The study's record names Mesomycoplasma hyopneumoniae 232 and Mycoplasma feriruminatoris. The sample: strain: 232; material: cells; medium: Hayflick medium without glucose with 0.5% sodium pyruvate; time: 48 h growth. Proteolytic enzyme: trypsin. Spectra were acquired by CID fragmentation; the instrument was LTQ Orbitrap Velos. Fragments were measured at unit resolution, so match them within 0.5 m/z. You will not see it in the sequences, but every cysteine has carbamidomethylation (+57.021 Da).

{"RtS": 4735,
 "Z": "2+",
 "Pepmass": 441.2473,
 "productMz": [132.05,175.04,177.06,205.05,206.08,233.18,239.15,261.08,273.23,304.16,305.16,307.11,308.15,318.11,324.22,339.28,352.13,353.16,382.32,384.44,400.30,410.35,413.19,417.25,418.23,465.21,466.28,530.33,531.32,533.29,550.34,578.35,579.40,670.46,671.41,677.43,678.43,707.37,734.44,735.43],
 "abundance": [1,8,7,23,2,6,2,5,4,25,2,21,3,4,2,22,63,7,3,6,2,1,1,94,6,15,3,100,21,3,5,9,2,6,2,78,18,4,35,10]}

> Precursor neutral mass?
Evaluating 2 × (m/z − 1.00728) gives 880.480 Da.

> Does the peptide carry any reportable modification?
No, none to report.

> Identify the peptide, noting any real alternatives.
FGFILER
Posterior probability: 99%

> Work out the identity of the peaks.
175.04 -> y1, 177.06 -> a2, 205.05 -> b2, 304.16 -> y2, 324.22 -> a3, 339.28 -> y5^2, 352.13 -> b3, 353.16 -> b3 isotope, 417.25 -> y3, 418.23 -> y3 isotope, 465.21 -> b4, 466.28 -> b4 isotope, 530.33 -> y4, 531.32 -> y4 isotope, 550.34 -> a5, 578.35 -> b5, 579.40 -> b5 isotope, 677.43 -> y5, 678.43 -> y5 isotope, 707.37 -> b6, 734.44 -> y6, 735.43 -> y6 isotope

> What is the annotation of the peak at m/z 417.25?
m/z 417.25 is labelled y3, which refers to the last 3 residues (LER), charge 1+.

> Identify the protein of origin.
Prolipoprotein diacylglyceryl transferase (lgt, Q601C0, Mesomycoplasma hyopneumoniae), residues 79 to 85.

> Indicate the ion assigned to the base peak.
Ion: y4. m/z: 530.33. Corresponds to the last 4 residues (ILER), charge 1+.